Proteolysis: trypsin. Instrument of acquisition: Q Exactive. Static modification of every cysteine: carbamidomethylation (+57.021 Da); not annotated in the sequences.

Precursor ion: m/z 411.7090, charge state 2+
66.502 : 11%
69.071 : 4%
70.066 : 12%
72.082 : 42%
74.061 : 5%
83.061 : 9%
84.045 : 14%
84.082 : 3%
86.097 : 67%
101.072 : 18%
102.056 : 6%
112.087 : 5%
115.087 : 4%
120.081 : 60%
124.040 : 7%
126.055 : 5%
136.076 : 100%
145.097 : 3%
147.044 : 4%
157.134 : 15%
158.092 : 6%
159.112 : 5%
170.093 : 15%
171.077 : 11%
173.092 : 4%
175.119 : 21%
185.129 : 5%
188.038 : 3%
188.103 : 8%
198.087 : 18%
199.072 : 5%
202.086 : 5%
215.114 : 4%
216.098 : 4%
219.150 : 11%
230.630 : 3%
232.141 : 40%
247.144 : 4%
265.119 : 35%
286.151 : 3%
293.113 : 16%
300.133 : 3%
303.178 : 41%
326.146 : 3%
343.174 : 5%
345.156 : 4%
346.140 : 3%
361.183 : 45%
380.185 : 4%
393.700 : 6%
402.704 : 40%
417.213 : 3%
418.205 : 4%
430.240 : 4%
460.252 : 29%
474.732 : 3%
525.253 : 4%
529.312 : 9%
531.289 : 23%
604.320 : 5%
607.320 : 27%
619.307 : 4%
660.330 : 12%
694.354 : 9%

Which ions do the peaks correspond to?
175.12 is y1 +R; 232.14 is y2 +G; 361.18 is y3 +E; 460.25 is y4 +V; 230.63 is y4++; 607.32 is y5 +F; 694.35 is y6 +S; 216.10 is b2 +QS; 158.09 is y1-NH3; 215.11 is y2-NH3; 343.17 is y3-H2O; 198.09 is b2-H2O; 199.07 is b2-NH3; 345.16 is b3-H2O; 346.14 is b3-NH3; 101.07 is a1; 188.10 is a2; 402.70 is prec-H2O++; 219.15 is int. FV-CO; 247.14 is int. FV; 72.08 is immonium V; 84.05 is immonium E-H2O; 102.06 is immonium E; 112.09 is immonium R-NH3; 120.08 is immonium F

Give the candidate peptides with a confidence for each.
QSFVEGR (confidence 99%)

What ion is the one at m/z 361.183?
You are looking at y3 at m/z 361.183, which corresponds to the last 3 residues (EGR), charge 1+.

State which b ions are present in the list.
b2.

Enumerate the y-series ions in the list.
y1, y2, y3, y4, y5 and y6.

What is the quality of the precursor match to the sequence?
The theoretical m/z is 411.7089, which gives an error of +0.3 ppm.